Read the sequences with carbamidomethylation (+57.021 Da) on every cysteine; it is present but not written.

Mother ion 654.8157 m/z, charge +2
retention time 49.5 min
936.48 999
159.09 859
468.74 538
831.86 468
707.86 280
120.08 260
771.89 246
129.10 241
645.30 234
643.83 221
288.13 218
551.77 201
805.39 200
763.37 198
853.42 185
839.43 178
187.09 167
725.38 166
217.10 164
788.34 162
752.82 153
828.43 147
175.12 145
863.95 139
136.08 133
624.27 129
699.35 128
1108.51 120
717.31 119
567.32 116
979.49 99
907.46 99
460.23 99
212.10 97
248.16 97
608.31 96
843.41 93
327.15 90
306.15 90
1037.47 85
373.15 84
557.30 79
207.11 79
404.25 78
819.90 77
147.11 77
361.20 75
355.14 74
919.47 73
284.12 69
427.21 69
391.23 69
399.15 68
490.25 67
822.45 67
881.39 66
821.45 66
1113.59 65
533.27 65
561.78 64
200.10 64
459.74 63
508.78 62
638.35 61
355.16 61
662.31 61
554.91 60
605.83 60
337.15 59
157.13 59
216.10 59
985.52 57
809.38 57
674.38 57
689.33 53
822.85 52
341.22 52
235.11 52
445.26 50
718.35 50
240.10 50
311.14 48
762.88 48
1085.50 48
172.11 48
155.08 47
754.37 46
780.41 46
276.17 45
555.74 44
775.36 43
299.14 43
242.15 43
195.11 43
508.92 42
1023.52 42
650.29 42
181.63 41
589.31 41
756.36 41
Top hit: EGWPNSAYGVTK - 99%
Modified residues: none | Formula: C59H85N15O19 | Error: +1.7 ppm | Share of listed intensity explained: 33% | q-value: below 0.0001 | Observed mass: 1307.617 Da
Ion assignments: 129.10 is y1-H2O, 136.08 is Imm-Y, 147.11 is y1, 159.09 is Imm-W, 248.16 is y2, 299.14 is int(PNS), 355.14 is b3-H2O, 373.15 is b3, 404.25 is y4, 459.74 is y9-H2O++, 460.23 is y9-NH3++, 468.74 is y9++, 561.78 is y10++, 567.32 is y5, 638.35 is y6, 725.38 is y7, 839.43 is y8, 936.48 is y9
Probably mixed in: QAATMSEVEWR (2+, m/z 654.31): 175.12 is y1, 200.10 is b2, 361.20 is y2, 589.31 is y4, 718.35 is y5, 805.39 is y6, 1037.47 is y8, 1108.51 is y9

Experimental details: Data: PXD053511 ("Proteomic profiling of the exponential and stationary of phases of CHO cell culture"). The biological source of the sample is Cricetulus griseus. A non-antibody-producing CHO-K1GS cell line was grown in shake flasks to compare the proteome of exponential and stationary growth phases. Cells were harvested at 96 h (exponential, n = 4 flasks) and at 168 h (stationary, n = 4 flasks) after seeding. Conditions of this sample: strain: CHO-K1GS (non-antibody producing); material: cell pellet; medium: CD FortiCHO with 4 mM L-glutamine; treatment: cycloheximide before harvest; dose: 100 µg/ml for 5 min; time: 96 h (exponential phase). Digestion was done with trypsin. Spectra from Orbitrap Eclipse, fragmentation method HCD.